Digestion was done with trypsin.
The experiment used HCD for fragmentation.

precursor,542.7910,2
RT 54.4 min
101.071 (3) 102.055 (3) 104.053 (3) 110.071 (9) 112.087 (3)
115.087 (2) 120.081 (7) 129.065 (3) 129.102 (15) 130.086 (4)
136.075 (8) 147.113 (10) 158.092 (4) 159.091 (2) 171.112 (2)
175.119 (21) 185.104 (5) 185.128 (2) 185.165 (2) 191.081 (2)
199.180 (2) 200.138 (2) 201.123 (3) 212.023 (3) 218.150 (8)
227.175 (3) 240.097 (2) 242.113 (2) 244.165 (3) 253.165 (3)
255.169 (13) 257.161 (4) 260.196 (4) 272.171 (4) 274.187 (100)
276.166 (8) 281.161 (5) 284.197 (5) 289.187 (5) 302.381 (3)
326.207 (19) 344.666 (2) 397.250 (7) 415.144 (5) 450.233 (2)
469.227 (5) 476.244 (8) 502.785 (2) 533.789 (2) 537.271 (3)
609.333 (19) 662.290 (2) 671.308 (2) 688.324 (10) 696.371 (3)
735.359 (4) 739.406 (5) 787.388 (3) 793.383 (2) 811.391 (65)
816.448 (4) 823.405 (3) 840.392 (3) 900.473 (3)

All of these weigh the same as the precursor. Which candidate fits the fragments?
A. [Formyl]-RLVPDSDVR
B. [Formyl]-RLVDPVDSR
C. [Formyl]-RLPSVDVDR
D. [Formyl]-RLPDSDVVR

Answer: A
Count of matched b and y ions: 12 for A, 10 for B, 5 for C and 6 for D.

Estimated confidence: strong, 85%
Labelled peaks: imm R-NH3 (112.087), y1-NH3 (158.092), y1 (175.119), b1 (185.104), y2-NH3 (257.161), y2 (274.187), b2-NH3 (281.161), y6^2 (344.666), b3 (397.250), internal PDSD (415.144), y4 (476.244), parent-H2O^2 (533.789), b5 (609.333), y6 (688.324), b6 (696.371), y7 (787.388), b7-H2O (793.383), b7 (811.391), y8 (900.473)